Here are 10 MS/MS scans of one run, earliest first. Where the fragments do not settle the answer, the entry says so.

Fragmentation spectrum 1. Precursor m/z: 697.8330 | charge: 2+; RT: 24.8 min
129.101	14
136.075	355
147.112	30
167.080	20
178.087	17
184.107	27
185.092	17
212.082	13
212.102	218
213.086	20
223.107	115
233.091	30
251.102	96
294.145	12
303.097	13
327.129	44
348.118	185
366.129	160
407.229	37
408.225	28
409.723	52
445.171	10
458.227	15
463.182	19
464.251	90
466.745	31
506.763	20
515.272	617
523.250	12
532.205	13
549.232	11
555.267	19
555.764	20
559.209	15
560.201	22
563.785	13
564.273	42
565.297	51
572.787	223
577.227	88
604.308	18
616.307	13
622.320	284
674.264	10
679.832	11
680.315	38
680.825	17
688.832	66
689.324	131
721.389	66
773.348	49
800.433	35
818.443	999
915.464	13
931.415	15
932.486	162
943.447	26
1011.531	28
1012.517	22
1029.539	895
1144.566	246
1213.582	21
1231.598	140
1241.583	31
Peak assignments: y1-H2O 129.101, Imm-Y 136.075, y1 147.112, int. PN-CO 184.107, int. DP-CO 185.092, int. PN 212.102, int. DP 213.086, a2 223.107, b2-H2O 233.091, b2 251.102, int. DPN 327.129, b3-H2O 348.118, b3 366.129, y3 407.229, int. PNPV 408.225, y8++ 409.723, b4-H2O 445.171, y9-NH3++ 458.227, b4 463.182, y4 464.251, y9++ 466.745, y10-NH3++ 506.763, y10++ 515.272, a5 549.232, b5-NH3 560.201, y11-H2O++ 563.785, y11-NH3++ 564.273, y5 565.297, y11++ 572.787, b5 577.227, y6-H2O 604.308, y12++ 616.307, y6 622.320, parent-H2O++ 688.832, parent-NH3++ 689.324, y7 721.389, b7 773.348, y8-H2O 800.433, y8 818.443, y9-NH3 915.464, b9 931.415, y9 932.486, y10-H2O 1011.531, y10-NH3 1012.517, y10 1029.539, y11 1144.566, y12-H2O 1213.582, y12 1231.598
Putative peptide: YSDPNPVGTGPYK (near certain)
Protein's organism: Ferrimicrobium acidiphilum

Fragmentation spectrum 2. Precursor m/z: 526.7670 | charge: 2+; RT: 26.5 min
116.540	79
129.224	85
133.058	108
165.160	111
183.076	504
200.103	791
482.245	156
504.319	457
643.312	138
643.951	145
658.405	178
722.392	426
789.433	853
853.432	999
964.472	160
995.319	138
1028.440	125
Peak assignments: b2-NH3 183.076, b2 200.103, y4 504.319, y6 722.392, y7-CH4SO 789.433, y7 853.432, y8-NH3 964.472
Putative peptide: AQMAM[Oxidation]PFLK (very likely)
Protein's organism: Ferrimicrobium acidiphilum

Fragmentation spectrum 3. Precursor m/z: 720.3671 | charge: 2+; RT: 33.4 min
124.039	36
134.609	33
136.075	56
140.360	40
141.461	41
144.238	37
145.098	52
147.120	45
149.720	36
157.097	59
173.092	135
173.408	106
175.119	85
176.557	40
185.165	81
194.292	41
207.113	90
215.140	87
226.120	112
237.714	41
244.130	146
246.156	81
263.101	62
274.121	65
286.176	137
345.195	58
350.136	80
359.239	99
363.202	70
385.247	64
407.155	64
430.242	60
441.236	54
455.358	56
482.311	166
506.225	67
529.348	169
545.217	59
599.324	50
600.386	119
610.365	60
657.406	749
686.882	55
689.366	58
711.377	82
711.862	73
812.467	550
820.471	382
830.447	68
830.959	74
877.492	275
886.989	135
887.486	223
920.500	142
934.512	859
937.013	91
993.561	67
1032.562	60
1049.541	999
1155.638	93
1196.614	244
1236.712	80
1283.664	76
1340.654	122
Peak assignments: Imm-Y 136.075, b2 157.097, y1 175.119, b3-H2O 226.120, b3 244.130, y2 246.156, int. FD 263.101, int. SFD 350.136, y3 359.239, int. GSFD 407.155, b5 506.225, y5 529.348, y6 600.386, y7 657.406, parent-NH3++ 711.862, y8 820.471, y9 877.492, y10 934.512, y11 1049.541, y12 1196.614, y14 1340.654
Putative peptide: VGSFDGGYGAGLLAR (near certain)
Protein's organism: Ferrimicrobium acidiphilum

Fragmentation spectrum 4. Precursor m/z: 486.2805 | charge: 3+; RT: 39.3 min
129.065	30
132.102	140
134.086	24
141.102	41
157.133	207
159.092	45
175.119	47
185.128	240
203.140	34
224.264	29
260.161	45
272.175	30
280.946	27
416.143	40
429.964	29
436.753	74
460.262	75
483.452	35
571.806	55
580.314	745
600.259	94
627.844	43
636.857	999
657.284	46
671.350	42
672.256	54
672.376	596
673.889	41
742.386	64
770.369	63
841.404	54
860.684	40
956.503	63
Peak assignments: a2 157.133, Imm-W 159.092, y1 175.119, b2 185.128, y7++ 436.753, y3 460.262, y9-NH3++ 571.806, y9++ 580.314, y10++ 636.857, y5-NH3 671.350, y11++ 672.376, y6-NH3 742.386
Putative peptide: LALWTLALDRER (near certain)
Protein's organism: Ferrimicrobium acidiphilum

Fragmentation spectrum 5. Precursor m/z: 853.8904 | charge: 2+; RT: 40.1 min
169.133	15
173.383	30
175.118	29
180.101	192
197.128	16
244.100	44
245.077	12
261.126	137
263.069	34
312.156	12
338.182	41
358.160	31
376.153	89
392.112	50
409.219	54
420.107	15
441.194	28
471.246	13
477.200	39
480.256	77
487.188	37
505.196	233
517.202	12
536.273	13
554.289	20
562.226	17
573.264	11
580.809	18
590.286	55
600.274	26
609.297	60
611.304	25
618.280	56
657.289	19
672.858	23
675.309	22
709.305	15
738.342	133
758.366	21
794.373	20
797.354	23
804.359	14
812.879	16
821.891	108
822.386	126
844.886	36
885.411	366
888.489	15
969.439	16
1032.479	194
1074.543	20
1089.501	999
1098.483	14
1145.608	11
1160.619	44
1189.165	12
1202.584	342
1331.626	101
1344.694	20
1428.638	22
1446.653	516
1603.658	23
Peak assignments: y1 175.118, b2-CH4SO 197.128, int. DE 245.077, b2 261.126, int. M[Oxidation]D 263.069, b3-CH4SO 312.156, y2 338.182, int. DEL 358.160, b3 376.153, int. M[Oxidation]DE 392.112, y3 409.219, a4 477.200, y4 480.256, b4-H2O 487.188, b4 505.196, a5 590.286, b5-H2O 600.274, y5 609.297, b6-CH4SO 611.304, b5 618.280, b6-H2O 657.289, y6 738.342, b7-CH4SO 758.366, y13++ 797.354, b7-H2O 804.359, parent-CH4SO++ 821.891, parent-CH4SO++ isotope 822.386, parent-H2O++ 844.886, y7 885.411, b8 969.439, y8 1032.479, y9 1089.501, b9 1098.483, y10 1202.584, y11 1331.626, y12-H2O 1428.638, y12 1446.653
Putative peptide: LM[Oxidation]DELGFFEEAAYR (near certain)
Protein's organism: Ferrimicrobium acidiphilum

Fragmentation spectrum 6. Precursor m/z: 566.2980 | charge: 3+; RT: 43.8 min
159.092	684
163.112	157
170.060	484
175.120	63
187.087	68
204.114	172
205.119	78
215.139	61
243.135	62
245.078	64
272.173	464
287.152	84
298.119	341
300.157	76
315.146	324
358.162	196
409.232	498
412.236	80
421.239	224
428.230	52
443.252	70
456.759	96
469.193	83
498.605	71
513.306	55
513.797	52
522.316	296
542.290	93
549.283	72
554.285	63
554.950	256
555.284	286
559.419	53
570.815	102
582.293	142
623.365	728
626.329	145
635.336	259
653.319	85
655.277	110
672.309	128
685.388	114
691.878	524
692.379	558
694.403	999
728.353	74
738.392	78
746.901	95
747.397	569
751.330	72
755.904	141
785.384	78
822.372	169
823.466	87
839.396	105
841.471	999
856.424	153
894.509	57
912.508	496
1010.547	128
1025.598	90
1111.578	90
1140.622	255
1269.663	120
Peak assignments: Imm-W 159.092, y1 175.120, y3++ 205.119, int. TL 215.139, int. LE 243.135, int. ED 245.078, y2 272.173, a2 287.152, b2-NH3 298.119, int. DLA 300.157, b2 315.146, int. LED 358.162, y3 409.232, y7-H2O++ 412.236, y7++ 421.239, b3 428.230, y8++ 456.759, y4 522.316, y10++ 570.815, y5 623.365, y11-H2O++ 626.329, y11++ 635.336, b5-NH3 655.277, y12++ 691.878, y12++ isotope 692.379, y6 694.403, y13-H2O++ 746.901, y13-NH3++ 747.397, y13++ 755.904, b6 785.384, y7-H2O 823.466, b7-NH3 839.396, y7 841.471, b7 856.424, y8 912.508, y9 1025.598, y10 1140.622, y11 1269.663
Putative peptide: WQLEDLAFATLHPR (near certain)
Protein's organism: Ferrimicrobium acidiphilum

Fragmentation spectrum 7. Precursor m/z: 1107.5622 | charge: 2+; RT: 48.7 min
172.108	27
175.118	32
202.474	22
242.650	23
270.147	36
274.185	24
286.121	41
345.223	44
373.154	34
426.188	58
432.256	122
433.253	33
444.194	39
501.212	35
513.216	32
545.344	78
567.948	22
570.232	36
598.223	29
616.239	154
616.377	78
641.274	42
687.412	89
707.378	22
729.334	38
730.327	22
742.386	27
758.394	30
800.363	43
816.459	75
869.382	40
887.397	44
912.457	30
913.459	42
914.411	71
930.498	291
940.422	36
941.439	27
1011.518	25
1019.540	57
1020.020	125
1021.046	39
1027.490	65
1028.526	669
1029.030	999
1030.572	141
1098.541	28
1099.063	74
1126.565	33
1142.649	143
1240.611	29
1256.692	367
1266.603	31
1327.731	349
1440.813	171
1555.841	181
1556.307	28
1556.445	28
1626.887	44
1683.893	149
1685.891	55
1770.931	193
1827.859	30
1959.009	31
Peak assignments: y1 175.118, y2 274.185, int. PGM 286.121, y3 345.223, int. PGMS 373.154, y4 432.256, b5 444.194, int. PGMSGA 501.212, b6-H2O 513.216, y5 545.344, b7-H2O 570.232, y6 616.377, b8-H2O 641.274, y7 687.412, y8 816.459, b10-H2O 869.382, b10 887.397, y9 930.498, b11-H2O 940.422, y21-NH3++ 1020.020, y21++ 1028.526, y21++ isotope 1029.030, y11 1142.649, y12 1256.692, b14-H2O 1266.603, y13 1327.731, y14 1440.813, y15 1555.841, y16 1626.887, y17 1683.893, y18 1770.931, y20 1959.009
Putative peptide: GTPGMSGADLANLVNEAALSAVR (near certain)
Protein's organism: Ferrimicrobium acidiphilum

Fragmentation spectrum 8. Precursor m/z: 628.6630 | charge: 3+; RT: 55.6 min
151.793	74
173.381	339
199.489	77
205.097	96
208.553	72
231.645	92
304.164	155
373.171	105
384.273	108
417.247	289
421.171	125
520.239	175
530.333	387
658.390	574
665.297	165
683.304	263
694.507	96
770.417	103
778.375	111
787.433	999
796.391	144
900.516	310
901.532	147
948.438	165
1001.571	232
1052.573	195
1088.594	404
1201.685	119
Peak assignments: b2 205.097, y2 304.164, int. GTDV 373.171, y3 417.247, b4 421.171, b5 520.239, y4 530.333, y5 658.390, b6-H2O 665.297, b6 683.304, y6-NH3 770.417, b7-H2O 778.375, y6 787.433, b7 796.391, y7 900.516, y8 1001.571, y9 1088.594, y10 1201.685
Putative peptide: FGTDVYISTLEQLLER (near certain)
Protein's organism: Ferrimicrobium acidiphilum

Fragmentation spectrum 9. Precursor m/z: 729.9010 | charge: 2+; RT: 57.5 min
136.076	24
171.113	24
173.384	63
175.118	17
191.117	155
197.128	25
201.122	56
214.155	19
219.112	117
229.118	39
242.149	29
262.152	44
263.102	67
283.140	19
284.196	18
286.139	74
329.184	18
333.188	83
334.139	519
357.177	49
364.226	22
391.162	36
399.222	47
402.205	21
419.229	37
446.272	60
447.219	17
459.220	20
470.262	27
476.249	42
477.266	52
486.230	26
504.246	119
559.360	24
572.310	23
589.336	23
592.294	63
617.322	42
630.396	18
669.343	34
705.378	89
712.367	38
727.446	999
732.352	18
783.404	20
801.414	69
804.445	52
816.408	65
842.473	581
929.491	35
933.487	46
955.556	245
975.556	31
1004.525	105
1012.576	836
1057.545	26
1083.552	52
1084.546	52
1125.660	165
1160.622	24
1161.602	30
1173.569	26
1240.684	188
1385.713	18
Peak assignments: int. LG 171.113, y1 175.118, a2 191.117, int. DL-CO 201.122, b2 219.112, int. DL 229.118, y2 262.152, int. FD 263.102, int. LGI 284.196, int. DLG 286.139, y3 333.188, b3 334.139, y7++ 364.226, int. DLGI 399.222, a4 419.229, y4 446.272, b4 447.219, a5 476.249, b5-H2O 486.230, b5 504.246, y5 559.360, a6 589.336, b6 617.322, y6 630.396, y7 727.446, b7 732.352, y8 842.473, y9 955.556, y10 1012.576, y11 1125.660, y12 1240.684
Putative peptide: AFDLGIDPALIASR (near certain)
Protein's organism: Ferrimicrobium acidiphilum

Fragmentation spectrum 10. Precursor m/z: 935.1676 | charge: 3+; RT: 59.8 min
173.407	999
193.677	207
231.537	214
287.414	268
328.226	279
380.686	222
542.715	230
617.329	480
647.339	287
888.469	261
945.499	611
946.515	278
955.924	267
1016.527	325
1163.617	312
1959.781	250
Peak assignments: b6 617.329, y7 647.339, y10 888.469, y11 945.499, y12 1016.527, y13 1163.617
Putative peptide: GEIFGLPSVVISIEQAFAGGAIGEVSGAK (toss-up)

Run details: Organism(s): Ferrimicrobium acidiphilum DSM 19497. Sample details: strain: DSM 19497; material: cells. Proteolysis was carried out with trypsin. Spectra from Orbitrap Fusion, fragmentation method HCD.